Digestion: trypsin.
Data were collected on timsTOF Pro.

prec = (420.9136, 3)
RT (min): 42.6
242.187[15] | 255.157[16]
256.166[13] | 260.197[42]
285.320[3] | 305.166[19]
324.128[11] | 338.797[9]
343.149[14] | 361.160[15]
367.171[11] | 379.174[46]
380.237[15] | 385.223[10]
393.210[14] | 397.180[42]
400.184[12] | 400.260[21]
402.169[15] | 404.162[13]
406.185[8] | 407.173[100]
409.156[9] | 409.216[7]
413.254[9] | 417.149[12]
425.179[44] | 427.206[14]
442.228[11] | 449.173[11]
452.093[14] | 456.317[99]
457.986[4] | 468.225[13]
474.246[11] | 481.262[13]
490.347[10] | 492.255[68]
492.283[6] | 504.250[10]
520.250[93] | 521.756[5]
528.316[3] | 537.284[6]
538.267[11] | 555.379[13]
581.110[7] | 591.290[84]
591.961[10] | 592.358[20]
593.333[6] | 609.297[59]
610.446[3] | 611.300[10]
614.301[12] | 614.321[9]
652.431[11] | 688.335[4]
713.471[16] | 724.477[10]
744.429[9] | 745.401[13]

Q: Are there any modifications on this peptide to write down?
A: No, none to report.

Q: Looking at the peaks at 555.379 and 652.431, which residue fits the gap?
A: The residue matching the gap of 97.052 is proline (P), residue mass 97.053.

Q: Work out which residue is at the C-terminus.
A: Lysine (K)

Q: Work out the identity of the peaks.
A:
ion	m/z
y2-H2O	242.187
y2	260.197
a4	397.180
b4-H2O	407.173
int SAHL	409.216
b4	425.179
y4	456.317
b5-H2O	520.250
b5	538.267
y5	555.379
b6-H2O	591.290
b6	609.297
y6	652.431
b7-H2O	688.335

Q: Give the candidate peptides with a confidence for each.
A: ESAHLAPVPVLK
Conf.: almost certain, 99%

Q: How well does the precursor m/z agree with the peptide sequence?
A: Error -3.8 ppm vs. calculated m/z 420.9152.

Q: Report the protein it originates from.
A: Thyroxine-binding globulin (LOC116057271, A0A8D0ATM5, Sander lucioperca), residues 389 to 400; it is shared, with other genes numbering 1.

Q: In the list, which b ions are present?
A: b4, b5 and b6.